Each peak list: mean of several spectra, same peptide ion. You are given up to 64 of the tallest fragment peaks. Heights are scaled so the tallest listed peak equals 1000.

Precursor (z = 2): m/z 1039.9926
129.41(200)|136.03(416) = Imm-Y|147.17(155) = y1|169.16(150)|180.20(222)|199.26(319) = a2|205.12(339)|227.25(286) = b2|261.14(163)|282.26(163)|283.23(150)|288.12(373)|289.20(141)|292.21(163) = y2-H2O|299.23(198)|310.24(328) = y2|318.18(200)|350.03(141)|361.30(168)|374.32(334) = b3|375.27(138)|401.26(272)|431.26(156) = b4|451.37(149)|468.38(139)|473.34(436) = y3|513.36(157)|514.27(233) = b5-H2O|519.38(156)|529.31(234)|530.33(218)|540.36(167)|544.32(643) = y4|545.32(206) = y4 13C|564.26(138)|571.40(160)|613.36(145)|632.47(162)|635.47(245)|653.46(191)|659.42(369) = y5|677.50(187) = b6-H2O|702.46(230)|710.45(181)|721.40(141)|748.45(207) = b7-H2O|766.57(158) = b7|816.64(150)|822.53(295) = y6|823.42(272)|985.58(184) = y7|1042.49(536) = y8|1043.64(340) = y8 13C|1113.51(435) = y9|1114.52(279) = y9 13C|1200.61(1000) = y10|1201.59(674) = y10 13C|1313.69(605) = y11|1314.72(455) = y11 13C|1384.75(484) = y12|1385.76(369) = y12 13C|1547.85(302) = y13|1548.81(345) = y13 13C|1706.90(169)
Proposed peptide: ILM(+15.99)GTYALSAGYYDAYYK
Confidence: almost certain
Also possible: nothing close
Formula: C98H139N19O29S
Calculated mass: 2077.9707 Da
Bond coverage: 16 of 17
Protein: Glutamyl-tRNA(Gln) amidotransferase subunit A, chloroplastic/mitochondrial (GATA, B6U151)
Residues whose order the peaks leave open: none

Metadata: Sample species: Zea mays. Spectra were acquired by HCD fragmentation. Fragments were measured at unit resolution, so match them within 0.5 m/z.